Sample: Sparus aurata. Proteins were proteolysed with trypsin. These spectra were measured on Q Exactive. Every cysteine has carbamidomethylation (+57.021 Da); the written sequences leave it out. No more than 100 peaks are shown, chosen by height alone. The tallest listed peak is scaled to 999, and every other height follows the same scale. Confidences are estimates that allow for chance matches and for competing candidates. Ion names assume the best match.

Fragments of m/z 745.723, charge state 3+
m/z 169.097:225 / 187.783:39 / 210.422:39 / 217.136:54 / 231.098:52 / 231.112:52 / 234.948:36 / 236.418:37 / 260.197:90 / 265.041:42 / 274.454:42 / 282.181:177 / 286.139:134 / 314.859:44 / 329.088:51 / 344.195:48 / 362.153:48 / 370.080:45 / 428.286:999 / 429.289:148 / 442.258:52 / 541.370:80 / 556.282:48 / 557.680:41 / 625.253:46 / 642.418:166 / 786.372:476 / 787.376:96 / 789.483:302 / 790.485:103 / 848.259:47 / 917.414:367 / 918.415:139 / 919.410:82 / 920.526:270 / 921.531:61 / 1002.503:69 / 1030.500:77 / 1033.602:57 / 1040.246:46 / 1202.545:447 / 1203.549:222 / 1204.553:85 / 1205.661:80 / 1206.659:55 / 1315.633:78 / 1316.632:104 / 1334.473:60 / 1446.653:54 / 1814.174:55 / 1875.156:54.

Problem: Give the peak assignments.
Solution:
y2+ +IK: 260.197
y4+ +PA: 428.286
y5+ +I: 541.370
y6+ +T: 642.418
y7+ +F: 789.483
y8+ +M: 920.526
y9+ +L: 1033.602
y11+ +GD: 1205.661
b5+: 556.282
b7+ +TE: 786.372
b8+ +M: 917.414
b9+ +L: 1030.500
b11+ +GD: 1202.545
b12+ +L: 1315.633
a9+: 1002.503
int(PA): 169.097
int(TE): 231.098
int(IPA): 282.181
int(DGL): 286.139
y4+ isotope: 429.289
b7+ isotope: 787.376
y7+ isotope: 790.485
b8+ isotope: 918.415
b8+ 2nd isotope: 919.410
y8+ isotope: 921.531
b11+ isotope: 1203.549
b11+ 2nd isotope: 1204.553
y11+ isotope: 1206.659
b12+ isotope: 1316.632

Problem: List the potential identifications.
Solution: NRDGLTEMLGDLMFTIPAIK 0.99

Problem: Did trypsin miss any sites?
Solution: n = 1; after R2.

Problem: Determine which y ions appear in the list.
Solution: y2, y4, y5, y6, y7, y8, y9 and y11.

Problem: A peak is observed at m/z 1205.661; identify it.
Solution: m/z: 1205.661 | Ion: y11+ | Description: the last 11 residues (GDLMFTIPAIK), charge 1+